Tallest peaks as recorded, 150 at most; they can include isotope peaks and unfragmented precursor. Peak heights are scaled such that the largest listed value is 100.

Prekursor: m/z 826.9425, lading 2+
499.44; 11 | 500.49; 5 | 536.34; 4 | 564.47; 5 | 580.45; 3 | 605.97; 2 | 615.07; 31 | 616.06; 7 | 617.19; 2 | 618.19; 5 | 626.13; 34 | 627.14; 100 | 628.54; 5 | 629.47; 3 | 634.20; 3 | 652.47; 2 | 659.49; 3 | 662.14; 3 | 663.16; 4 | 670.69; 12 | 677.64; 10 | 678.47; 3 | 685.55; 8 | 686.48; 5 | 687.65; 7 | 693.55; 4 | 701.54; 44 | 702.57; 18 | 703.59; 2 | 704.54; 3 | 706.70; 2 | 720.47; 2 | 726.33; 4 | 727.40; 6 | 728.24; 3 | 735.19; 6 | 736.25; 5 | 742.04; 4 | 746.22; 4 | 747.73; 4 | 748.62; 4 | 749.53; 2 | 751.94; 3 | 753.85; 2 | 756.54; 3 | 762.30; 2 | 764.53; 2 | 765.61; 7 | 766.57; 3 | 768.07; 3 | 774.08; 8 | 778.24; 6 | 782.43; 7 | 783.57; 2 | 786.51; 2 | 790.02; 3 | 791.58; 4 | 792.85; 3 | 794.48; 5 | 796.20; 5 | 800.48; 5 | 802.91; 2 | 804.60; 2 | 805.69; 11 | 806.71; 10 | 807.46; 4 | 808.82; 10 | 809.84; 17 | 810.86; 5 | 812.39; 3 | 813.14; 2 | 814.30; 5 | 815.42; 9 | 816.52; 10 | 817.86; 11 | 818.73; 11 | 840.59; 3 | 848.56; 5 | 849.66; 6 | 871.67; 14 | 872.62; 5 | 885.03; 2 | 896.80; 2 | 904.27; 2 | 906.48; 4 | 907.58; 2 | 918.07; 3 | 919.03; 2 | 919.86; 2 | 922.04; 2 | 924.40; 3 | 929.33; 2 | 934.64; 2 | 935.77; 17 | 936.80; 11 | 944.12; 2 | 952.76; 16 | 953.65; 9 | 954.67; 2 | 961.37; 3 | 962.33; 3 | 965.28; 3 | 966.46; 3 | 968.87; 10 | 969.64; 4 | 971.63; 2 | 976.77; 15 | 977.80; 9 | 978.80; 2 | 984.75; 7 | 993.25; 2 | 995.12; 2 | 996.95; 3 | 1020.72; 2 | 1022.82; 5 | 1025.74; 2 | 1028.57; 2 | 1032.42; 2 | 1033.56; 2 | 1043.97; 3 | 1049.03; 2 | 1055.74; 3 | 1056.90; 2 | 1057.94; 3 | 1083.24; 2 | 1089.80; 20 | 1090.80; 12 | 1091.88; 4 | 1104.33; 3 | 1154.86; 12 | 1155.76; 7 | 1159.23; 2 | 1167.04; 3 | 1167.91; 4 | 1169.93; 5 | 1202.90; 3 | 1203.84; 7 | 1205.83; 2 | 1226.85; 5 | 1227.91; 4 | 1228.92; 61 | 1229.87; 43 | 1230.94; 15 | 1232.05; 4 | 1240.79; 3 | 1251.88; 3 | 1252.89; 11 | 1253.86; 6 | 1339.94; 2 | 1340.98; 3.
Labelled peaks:
y4	499.44
y4 13C	500.49
b5	564.47
y5	628.54
y11^2	670.69
b6	677.64
b6 13C	678.47
y6	685.55
b7	805.69
b8	968.87
y8	976.77
y8 13C	977.80
b9	1025.74
y9	1089.80
y9 13C	1090.80
b10	1154.86
b10 13C	1155.76
y10	1202.90
b11	1251.88
y11	1339.94
Call: ALEHLLQYGEPNIR [high, 99%]
Modified residues: none; Calculated mass: 1651.8682 Da; Explained intensity: 16%; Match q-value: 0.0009

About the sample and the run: Sample: Selaginella moellendorffii. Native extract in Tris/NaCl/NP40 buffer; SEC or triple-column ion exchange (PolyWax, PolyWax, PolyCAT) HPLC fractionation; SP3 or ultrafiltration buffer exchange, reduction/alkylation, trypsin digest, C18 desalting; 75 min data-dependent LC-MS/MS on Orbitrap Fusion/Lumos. Experimental condition: run type: fraction series; material: green tissue; extract: native protein extract, size exclusion chromatography; fraction: SEC fraction 12. Digestion enzyme: trypsin. Instrument | Orbitrap Fusion Lumos. Fragments were measured at unit resolution, so match them within 0.5 m/z.